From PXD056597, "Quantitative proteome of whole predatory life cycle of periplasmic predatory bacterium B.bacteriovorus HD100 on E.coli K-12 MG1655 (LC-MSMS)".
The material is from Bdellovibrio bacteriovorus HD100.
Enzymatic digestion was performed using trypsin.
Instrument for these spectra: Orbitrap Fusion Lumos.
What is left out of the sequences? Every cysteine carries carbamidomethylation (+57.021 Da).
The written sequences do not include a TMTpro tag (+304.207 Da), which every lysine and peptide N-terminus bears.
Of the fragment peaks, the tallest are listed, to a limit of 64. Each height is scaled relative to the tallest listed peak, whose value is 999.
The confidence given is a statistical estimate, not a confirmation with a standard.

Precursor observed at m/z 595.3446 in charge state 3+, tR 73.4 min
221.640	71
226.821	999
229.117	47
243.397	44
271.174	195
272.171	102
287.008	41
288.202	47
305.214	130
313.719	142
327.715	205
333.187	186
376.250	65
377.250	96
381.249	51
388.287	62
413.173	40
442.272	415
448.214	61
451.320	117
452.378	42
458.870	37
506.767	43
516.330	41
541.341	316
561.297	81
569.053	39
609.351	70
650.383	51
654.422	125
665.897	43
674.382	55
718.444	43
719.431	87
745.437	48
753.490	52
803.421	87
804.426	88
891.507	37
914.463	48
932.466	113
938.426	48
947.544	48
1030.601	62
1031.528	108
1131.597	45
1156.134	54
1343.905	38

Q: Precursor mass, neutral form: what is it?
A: A neutral mass of 1783.012 Da follows from (m/z − 1.00728) × 3.

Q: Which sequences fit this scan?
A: HVIVVEEIIDTGR
Probability correct: 99%

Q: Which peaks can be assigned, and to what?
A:
y3 333.19
y4 448.21
y5 561.30
y6 674.38
y7 803.42
y8 932.47
y9 1031.53
b1 442.27
b1²⁺ 221.64
b2 541.34
b2²⁺ 271.17
b3 654.42
b3²⁺ 327.72
b4 753.49
b4²⁺ 377.25
y8-H2O 914.46
int. VE 229.12
intact tag 305.21
y7 M+1 804.43

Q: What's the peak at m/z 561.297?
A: The ion observed at m/z 561.297 is y5. It represents the last 5 residues (IDTGR), charge 1+.

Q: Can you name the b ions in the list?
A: b1, b2, b3 and b4.